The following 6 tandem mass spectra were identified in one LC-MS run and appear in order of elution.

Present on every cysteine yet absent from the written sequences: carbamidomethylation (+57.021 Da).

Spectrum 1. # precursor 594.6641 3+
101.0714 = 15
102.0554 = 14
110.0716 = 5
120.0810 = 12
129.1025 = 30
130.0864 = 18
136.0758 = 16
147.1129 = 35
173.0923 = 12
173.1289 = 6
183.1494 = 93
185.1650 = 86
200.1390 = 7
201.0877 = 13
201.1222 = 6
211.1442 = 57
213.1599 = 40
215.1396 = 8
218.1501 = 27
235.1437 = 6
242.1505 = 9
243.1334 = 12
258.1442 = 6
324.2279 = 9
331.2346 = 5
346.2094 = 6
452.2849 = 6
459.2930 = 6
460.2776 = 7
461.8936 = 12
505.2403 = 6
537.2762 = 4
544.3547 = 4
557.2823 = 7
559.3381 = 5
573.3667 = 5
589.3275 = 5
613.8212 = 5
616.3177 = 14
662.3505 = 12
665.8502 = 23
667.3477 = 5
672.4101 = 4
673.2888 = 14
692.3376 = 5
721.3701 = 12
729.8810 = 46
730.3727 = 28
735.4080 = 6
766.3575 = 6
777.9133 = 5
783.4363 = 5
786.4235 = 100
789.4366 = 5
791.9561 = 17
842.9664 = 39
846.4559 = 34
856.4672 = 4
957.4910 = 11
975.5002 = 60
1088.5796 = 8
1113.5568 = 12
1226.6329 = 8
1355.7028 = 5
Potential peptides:
  PLLQVTRQEEELQAK: 0.99
PTMs: none
Explained intensity: 56%
Ion assignments:
101.0714 = 15 imm. Q
102.0554 = 14 imm. E
110.0716 = 5 ?
120.0810 = 12 ?
129.1025 = 30 y1-H2O
130.0864 = 18 y1-NH3
136.0758 = 16 ?
147.1129 = 35 y1
173.0923 = 12 ?
173.1289 = 6 ?
183.1494 = 93 a2
185.1650 = 86 ?
200.1390 = 7 y2-H2O
201.0877 = 13 ?
201.1222 = 6 y2-NH3
211.1442 = 57 b2
213.1599 = 40 ?
215.1396 = 8 EL-CO internal
218.1501 = 27 y2
235.1437 = 6 ?
242.1505 = 9 LQ internal
243.1334 = 12 EL internal
258.1442 = 6 ?
324.2279 = 9 b3
331.2346 = 5 ?
346.2094 = 6 y3
452.2849 = 6 b4
459.2930 = 6 y4
460.2776 = 7 ?
461.8936 = 12 ?
505.2403 = 6 ?
537.2762 = 4 ?
544.3547 = 4 ?
557.2823 = 7 y9-NH3²⁺
559.3381 = 5 ?
573.3667 = 5 ?
589.3275 = 5 ?
613.8212 = 5 ?
616.3177 = 14 y10²⁺
662.3505 = 12 b11²⁺
665.8502 = 23 y11²⁺
667.3477 = 5 ?
672.4101 = 4 ?
673.2888 = 14 ?
692.3376 = 5 ?
721.3701 = 12 y12-NH3²⁺
729.8810 = 46 y12²⁺
730.3727 = 28 ?
735.4080 = 6 ?
766.3575 = 6 ?
777.9133 = 5 y13-NH3²⁺
783.4363 = 5 ?
786.4235 = 100 y13²⁺
789.4366 = 5 ?
791.9561 = 17 ?
842.9664 = 39 y14²⁺
846.4559 = 34 ?
856.4672 = 4 ?
957.4910 = 11 ?
975.5002 = 60 ?
1088.5796 = 8 ?
1113.5568 = 12 y9-NH3
1226.6329 = 8 ?
1355.7028 = 5 ?

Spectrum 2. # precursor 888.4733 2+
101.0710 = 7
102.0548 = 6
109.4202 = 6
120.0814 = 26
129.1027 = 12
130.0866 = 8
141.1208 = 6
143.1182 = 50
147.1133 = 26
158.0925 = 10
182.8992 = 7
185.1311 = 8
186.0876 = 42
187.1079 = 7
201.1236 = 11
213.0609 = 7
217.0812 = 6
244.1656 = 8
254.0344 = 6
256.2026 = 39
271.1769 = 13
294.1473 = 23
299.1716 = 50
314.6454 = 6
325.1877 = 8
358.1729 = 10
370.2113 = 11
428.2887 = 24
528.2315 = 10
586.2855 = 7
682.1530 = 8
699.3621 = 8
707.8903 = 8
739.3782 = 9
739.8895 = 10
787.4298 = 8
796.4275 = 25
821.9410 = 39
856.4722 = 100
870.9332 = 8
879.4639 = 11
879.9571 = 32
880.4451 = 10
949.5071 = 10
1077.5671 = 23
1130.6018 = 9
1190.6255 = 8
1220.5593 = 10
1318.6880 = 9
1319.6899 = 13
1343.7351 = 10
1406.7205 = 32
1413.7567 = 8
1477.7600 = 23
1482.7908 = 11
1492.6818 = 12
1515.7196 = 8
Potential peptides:
  NALASEIQGLRTVEM(+15.99)K: 0.99
PTMs: oxidation on M15
Explained intensity: 57%
Ion assignments:
101.0710 = 7 imm. Q
102.0548 = 6 imm. E
109.4202 = 6 ?
120.0814 = 26 ?
129.1027 = 12 y1-H2O
130.0866 = 8 y1-NH3
141.1208 = 6 ?
143.1182 = 50 ?
147.1133 = 26 y1
158.0925 = 10 a2
182.8992 = 7 ?
185.1311 = 8 ?
186.0876 = 42 b2
187.1079 = 7 ?
201.1236 = 11 TV internal
213.0609 = 7 ?
217.0812 = 6 SE internal
244.1656 = 8 ?
254.0344 = 6 ?
256.2026 = 39 ?
271.1769 = 13 a3
294.1473 = 23 y2
299.1716 = 50 b3
314.6454 = 6 ?
325.1877 = 8 ?
358.1729 = 10 ?
370.2113 = 11 b4
428.2887 = 24 ?
528.2315 = 10 ?
586.2855 = 7 b6
682.1530 = 8 ?
699.3621 = 8 b7
707.8903 = 8 ?
739.3782 = 9 y13²⁺
739.8895 = 10 ?
787.4298 = 8 y14-NH3²⁺
796.4275 = 25 ?
821.9410 = 39 ?
856.4722 = 100 precursor-CH4SO²⁺
870.9332 = 8 ?
879.4639 = 11 precursor-H2O²⁺
879.9571 = 32 precursor-NH3²⁺
880.4451 = 10 ?
949.5071 = 10 y8
1077.5671 = 23 y9
1130.6018 = 9 ?
1190.6255 = 8 ?
1220.5593 = 10 ?
1318.6880 = 9 ?
1319.6899 = 13 y11
1343.7351 = 10 ?
1406.7205 = 32 y12
1413.7567 = 8 y13-CH4SO
1477.7600 = 23 y13
1482.7908 = 11 b14
1492.6818 = 12 ?
1515.7196 = 8 ?

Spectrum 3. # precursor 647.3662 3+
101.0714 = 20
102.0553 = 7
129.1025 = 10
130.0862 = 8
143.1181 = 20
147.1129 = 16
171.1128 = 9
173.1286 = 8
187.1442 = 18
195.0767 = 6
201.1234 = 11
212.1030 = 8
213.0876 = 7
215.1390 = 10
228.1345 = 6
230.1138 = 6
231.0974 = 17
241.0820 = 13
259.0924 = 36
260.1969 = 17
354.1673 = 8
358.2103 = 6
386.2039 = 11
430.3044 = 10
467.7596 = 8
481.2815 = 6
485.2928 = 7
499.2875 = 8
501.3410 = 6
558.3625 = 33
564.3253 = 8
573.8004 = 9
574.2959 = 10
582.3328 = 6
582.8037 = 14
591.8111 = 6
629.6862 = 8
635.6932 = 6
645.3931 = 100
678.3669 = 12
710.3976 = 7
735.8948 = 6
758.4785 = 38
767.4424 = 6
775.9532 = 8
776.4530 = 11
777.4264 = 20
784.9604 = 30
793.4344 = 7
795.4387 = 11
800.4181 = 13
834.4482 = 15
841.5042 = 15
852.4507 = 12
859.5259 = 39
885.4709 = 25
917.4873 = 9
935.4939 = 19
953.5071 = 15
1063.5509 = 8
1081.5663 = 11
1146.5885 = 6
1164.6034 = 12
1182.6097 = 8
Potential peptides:
  EELPRAVGTQTLSGAGLLK: 0.99
PTMs: none
Explained intensity: 82%
Ion assignments:
101.0714 = 20 imm. Q
102.0553 = 7 a1
129.1025 = 10 y1-H2O
130.0862 = 8 y1-NH3
143.1181 = 20 AV-CO internal
147.1129 = 16 y1
171.1128 = 9 AV internal
173.1286 = 8 LS-CO internal
187.1442 = 18 y3²⁺
195.0767 = 6 ?
201.1234 = 11 LS internal
212.1030 = 8 TQ-H2O internal
213.0876 = 7 ?
215.1390 = 10 TL internal
228.1345 = 6 AVG internal
230.1138 = 6 TQ internal
231.0974 = 17 a2
241.0820 = 13 b2-H2O
259.0924 = 36 b2
260.1969 = 17 y2
354.1673 = 8 b3-H2O
358.2103 = 6 ?
386.2039 = 11 VGTQ internal
430.3044 = 10 y4
467.7596 = 8 ?
481.2815 = 6 ?
485.2928 = 7 y10-H2O²⁺
499.2875 = 8 ?
501.3410 = 6 y5
558.3625 = 33 y6
564.3253 = 8 y12-H2O²⁺
573.8004 = 9 ?
574.2959 = 10 ?
582.3328 = 6 PRAVGT internal
582.8037 = 14 b11-H2O²⁺
591.8111 = 6 b11²⁺
629.6862 = 8 ?
635.6932 = 6 ?
645.3931 = 100 y7
678.3669 = 12 ?
710.3976 = 7 ?
735.8948 = 6 ?
758.4785 = 38 y8
767.4424 = 6 a7
775.9532 = 8 y16-H2O²⁺
776.4530 = 11 y16-NH3²⁺
777.4264 = 20 b7-H2O
784.9604 = 30 y16²⁺
793.4344 = 7 ?
795.4387 = 11 b7
800.4181 = 13 ?
834.4482 = 15 b8-H2O
841.5042 = 15 y17²⁺
852.4507 = 12 b8
859.5259 = 39 y9
885.4709 = 25 ?
917.4873 = 9 ?
935.4939 = 19 b9-H2O
953.5071 = 15 b9
1063.5509 = 8 b10-H2O
1081.5663 = 11 b10
1146.5885 = 6 ?
1164.6034 = 12 b11-H2O
1182.6097 = 8 b11

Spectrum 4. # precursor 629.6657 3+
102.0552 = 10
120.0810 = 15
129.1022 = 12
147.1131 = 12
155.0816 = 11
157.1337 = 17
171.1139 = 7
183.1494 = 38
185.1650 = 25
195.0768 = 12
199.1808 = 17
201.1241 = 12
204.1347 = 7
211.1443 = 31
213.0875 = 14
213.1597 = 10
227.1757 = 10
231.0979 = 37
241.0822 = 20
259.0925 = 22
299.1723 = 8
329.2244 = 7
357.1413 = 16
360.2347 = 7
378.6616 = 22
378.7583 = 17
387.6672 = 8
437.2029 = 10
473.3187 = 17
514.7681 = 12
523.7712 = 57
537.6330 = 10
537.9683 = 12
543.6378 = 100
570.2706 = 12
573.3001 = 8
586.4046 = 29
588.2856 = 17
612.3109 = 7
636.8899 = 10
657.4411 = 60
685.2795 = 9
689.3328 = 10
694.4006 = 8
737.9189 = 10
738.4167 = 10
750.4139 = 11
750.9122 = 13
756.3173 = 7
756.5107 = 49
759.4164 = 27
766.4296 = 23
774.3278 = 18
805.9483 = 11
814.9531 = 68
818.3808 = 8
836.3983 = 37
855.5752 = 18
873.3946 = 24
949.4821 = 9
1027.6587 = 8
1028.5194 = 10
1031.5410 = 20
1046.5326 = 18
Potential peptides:
  EEPGSDSGTTAVVALIRGK: 0.99
PTMs: none
Explained intensity: 49%
Ion assignments:
102.0552 = 10 a1
120.0810 = 15 ?
129.1022 = 12 y1-H2O
147.1131 = 12 y1
155.0816 = 11 ?
157.1337 = 17 ?
171.1139 = 7 ?
183.1494 = 38 ?
185.1650 = 25 ?
195.0768 = 12 ?
199.1808 = 17 ?
201.1241 = 12 ?
204.1347 = 7 y2
211.1443 = 31 ?
213.0875 = 14 ?
213.1597 = 10 ?
227.1757 = 10 ?
231.0979 = 37 a2
241.0822 = 20 b2-H2O
259.0925 = 22 b2
299.1723 = 8 ?
329.2244 = 7 y6²⁺
357.1413 = 16 PGSD internal
360.2347 = 7 y3
378.6616 = 22 ?
378.7583 = 17 y7²⁺
387.6672 = 8 ?
437.2029 = 10 ?
473.3187 = 17 y4
514.7681 = 12 ?
523.7712 = 57 ?
537.6330 = 10 ?
537.9683 = 12 ?
543.6378 = 100 y17³⁺
570.2706 = 12 ?
573.3001 = 8 ?
586.4046 = 29 y5
588.2856 = 17 ?
612.3109 = 7 ?
636.8899 = 10 y13²⁺
657.4411 = 60 y6
685.2795 = 9 ?
689.3328 = 10 ?
694.4006 = 8 y14²⁺
737.9189 = 10 y15²⁺
738.4167 = 10 y15²⁺ 13C
750.4139 = 11 ?
750.9122 = 13 ?
756.3173 = 7 ?
756.5107 = 49 y7
759.4164 = 27 ?
766.4296 = 23 y16²⁺
774.3278 = 18 ?
805.9483 = 11 y17-H2O²⁺
814.9531 = 68 y17²⁺
818.3808 = 8 ?
836.3983 = 37 ?
855.5752 = 18 y8
873.3946 = 24 ?
949.4821 = 9 ?
1027.6587 = 8 y10
1028.5194 = 10 ?
1031.5410 = 20 ?
1046.5326 = 18 ?

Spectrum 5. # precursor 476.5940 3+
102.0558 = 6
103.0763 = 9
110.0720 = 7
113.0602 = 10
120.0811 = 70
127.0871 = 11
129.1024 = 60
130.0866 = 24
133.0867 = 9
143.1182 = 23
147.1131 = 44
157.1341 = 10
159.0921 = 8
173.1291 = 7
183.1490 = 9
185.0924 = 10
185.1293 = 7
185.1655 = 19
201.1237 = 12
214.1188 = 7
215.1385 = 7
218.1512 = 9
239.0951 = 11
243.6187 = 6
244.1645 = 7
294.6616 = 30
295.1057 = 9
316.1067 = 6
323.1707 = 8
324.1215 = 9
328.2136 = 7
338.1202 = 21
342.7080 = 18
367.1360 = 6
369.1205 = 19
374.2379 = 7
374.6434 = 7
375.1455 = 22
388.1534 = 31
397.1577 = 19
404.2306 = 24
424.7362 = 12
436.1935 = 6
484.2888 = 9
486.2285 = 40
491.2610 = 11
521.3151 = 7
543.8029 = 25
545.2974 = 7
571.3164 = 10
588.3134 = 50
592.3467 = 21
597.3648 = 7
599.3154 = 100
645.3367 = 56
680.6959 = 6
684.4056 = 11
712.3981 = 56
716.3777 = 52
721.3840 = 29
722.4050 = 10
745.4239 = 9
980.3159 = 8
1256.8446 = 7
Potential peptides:
  DVRDLLAGPSWAK: 0.99
PTMs: none
Explained intensity: 54%
Ion assignments:
102.0558 = 6 ?
103.0763 = 9 ?
110.0720 = 7 ?
113.0602 = 10 ?
120.0811 = 70 ?
127.0871 = 11 ?
129.1024 = 60 y1-H2O
130.0866 = 24 y1-NH3
133.0867 = 9 ?
143.1182 = 23 ?
147.1131 = 44 y1
157.1341 = 10 LA-CO internal
159.0921 = 8 imm. W
173.1291 = 7 ?
183.1490 = 9 ?
185.0924 = 10 PS internal
185.1293 = 7 LA internal
185.1655 = 19 ?
201.1237 = 12 y2-NH3
214.1188 = 7 ?
215.1385 = 7 ?
218.1512 = 9 y2
239.0951 = 11 ?
243.6187 = 6 b4²⁺
244.1645 = 7 ?
294.6616 = 30 y5²⁺
295.1057 = 9 ?
316.1067 = 6 ?
323.1707 = 8 y6²⁺
324.1215 = 9 ?
328.2136 = 7 ?
338.1202 = 21 ?
342.7080 = 18 ?
367.1360 = 6 ?
369.1205 = 19 ?
374.2379 = 7 ?
374.6434 = 7 ?
375.1455 = 22 ?
388.1534 = 31 ?
397.1577 = 19 ?
404.2306 = 24 y3
424.7362 = 12 ?
436.1935 = 6 ?
484.2888 = 9 VRDL internal
486.2285 = 40 b4
491.2610 = 11 y4
521.3151 = 7 ?
543.8029 = 25 ?
545.2974 = 7 ?
571.3164 = 10 a5
588.3134 = 50 y5
592.3467 = 21 ?
597.3648 = 7 ?
599.3154 = 100 b5
645.3367 = 56 y6
680.6959 = 6 ?
684.4056 = 11 a6
712.3981 = 56 b6
716.3777 = 52 y7
721.3840 = 29 ?
722.4050 = 10 ?
745.4239 = 9 ?
980.3159 = 8 ?
1256.8446 = 7 ?

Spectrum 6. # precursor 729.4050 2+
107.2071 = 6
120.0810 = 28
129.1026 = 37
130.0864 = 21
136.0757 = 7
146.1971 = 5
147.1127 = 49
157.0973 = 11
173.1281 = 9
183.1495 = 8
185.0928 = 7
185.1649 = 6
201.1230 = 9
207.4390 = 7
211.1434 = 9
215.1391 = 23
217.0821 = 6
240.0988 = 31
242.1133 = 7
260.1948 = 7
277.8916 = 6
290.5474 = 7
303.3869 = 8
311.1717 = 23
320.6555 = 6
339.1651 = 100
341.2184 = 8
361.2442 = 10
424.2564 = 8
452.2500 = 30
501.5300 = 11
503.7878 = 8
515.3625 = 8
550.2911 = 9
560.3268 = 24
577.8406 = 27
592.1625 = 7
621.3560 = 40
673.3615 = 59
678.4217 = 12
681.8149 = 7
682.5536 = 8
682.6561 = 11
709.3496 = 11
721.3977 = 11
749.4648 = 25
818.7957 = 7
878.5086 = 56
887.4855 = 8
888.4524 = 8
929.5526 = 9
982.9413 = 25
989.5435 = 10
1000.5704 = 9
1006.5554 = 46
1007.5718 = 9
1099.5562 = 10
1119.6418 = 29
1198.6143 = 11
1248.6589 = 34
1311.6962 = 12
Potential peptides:
  (-17.03)-QQVLQEAYRVLK: 0.90
PTMs: cyclisation to pyroglutamate on the N-terminus
Explained intensity: 56%
Ion assignments:
107.2071 = 6 ?
120.0810 = 28 ?
129.1026 = 37 y1-H2O
130.0864 = 21 y1-NH3
136.0757 = 7 imm. Y
146.1971 = 5 ?
147.1127 = 49 y1
157.0973 = 11 ?
173.1281 = 9 ?
183.1495 = 8 ?
185.0928 = 7 ?
185.1649 = 6 ?
201.1230 = 9 ?
207.4390 = 7 ?
211.1434 = 9 ?
215.1391 = 23 ?
217.0821 = 6 ?
240.0988 = 31 b2
242.1133 = 7 ?
260.1948 = 7 y2
277.8916 = 6 ?
290.5474 = 7 ?
303.3869 = 8 ?
311.1717 = 23 a3
320.6555 = 6 ?
339.1651 = 100 b3
341.2184 = 8 QVL internal
361.2442 = 10 ?
424.2564 = 8 a4
452.2500 = 30 b4
501.5300 = 11 ?
503.7878 = 8 y8²⁺
515.3625 = 8 y4
550.2911 = 9 b9²⁺
560.3268 = 24 y9²⁺
577.8406 = 27 ?
592.1625 = 7 ?
621.3560 = 40 ?
673.3615 = 59 ?
678.4217 = 12 y5
681.8149 = 7 ?
682.5536 = 8 ?
682.6561 = 11 ?
709.3496 = 11 b6
721.3977 = 11 ?
749.4648 = 25 y6
818.7957 = 7 ?
878.5086 = 56 y7
887.4855 = 8 ?
888.4524 = 8 ?
929.5526 = 9 ?
982.9413 = 25 ?
989.5435 = 10 y8-NH3
1000.5704 = 9 ?
1006.5554 = 46 y8
1007.5718 = 9 ?
1099.5562 = 10 b9
1119.6418 = 29 y9
1198.6143 = 11 b10
1248.6589 = 34 ?
1311.6962 = 12 b11

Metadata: The sample is from Homo sapiens. Recorded for this sample: method: Q Exactive, LC-MS/MS. Protease for the digest: trypsin. These are HCD spectra.